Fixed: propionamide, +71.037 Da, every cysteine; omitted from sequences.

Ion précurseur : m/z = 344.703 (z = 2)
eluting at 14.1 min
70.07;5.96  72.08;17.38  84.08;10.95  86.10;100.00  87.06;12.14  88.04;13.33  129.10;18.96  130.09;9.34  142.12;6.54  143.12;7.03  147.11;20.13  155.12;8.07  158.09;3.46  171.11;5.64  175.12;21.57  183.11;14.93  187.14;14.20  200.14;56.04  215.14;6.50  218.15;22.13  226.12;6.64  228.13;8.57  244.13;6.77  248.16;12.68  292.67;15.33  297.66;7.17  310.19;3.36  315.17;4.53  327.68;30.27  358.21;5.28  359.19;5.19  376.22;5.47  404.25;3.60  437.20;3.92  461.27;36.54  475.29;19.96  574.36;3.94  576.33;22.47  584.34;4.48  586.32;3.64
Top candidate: NLGSVAK - almost certain, 98%
Elemental formula: C29H53N9O10 | Share of listed intensity explained: 60% | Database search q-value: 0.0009 | Organism: Bos taurus
Annotated peaks:
72.08 immonium V
84.08 immonium K-NH3
86.10 immonium L/I
87.06 a1
129.10 y1-H2O
130.09 y1-NH3
143.12 internal LG-CO
147.11 y1
171.11 internal LG
200.14 a2
218.15 y2
226.12 internal GSV-H2O
228.13 b2
244.13 internal GSV
315.17 internal GSVA
404.25 y4
461.27 y5
574.36 y6

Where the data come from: Origin (species): Bos taurus. The peptides result from digestion with trypsin. MS used: Q Exactive HF.